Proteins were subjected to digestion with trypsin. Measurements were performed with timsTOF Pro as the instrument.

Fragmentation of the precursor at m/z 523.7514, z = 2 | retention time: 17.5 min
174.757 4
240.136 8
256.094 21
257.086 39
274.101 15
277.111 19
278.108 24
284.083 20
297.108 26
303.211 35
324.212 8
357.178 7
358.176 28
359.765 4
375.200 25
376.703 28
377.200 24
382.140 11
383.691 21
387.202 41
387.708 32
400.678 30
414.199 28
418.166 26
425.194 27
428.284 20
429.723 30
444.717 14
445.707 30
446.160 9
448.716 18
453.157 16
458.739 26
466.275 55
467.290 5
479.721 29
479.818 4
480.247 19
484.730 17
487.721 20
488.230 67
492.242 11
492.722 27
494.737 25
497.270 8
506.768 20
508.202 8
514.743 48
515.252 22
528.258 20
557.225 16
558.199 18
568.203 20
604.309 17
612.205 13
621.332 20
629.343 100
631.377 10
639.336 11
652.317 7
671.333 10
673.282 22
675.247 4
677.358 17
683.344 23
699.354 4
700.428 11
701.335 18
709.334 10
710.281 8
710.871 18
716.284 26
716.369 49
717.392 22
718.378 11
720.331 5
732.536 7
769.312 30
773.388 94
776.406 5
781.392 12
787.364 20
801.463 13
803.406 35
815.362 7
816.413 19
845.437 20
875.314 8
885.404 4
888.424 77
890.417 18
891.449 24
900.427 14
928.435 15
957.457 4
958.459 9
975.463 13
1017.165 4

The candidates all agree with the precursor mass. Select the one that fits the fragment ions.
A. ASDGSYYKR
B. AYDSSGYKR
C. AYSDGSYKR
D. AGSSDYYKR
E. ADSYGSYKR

Option A: ASDGSYYKR. Number of matched b and y ions: 11 for A, 4 for B, 4 for C, 5 for D and 7 for E.

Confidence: secure
Fragment matches: {"256.094": "b3-H2O+", "274.101": "b3+", "303.211": "y2+", "387.202": "y6++", "444.717": "y7++", "466.275": "y3+", "479.721": "y8-NH3++", "488.230": "y8++", "514.743": "parent-H2O++", "629.343": "y4+", "699.354": "y5-NH3+", "716.369": "y5+", "773.388": "y6+", "888.424": "y7+", "957.457": "y8-H2O+", "975.463": "y8+"}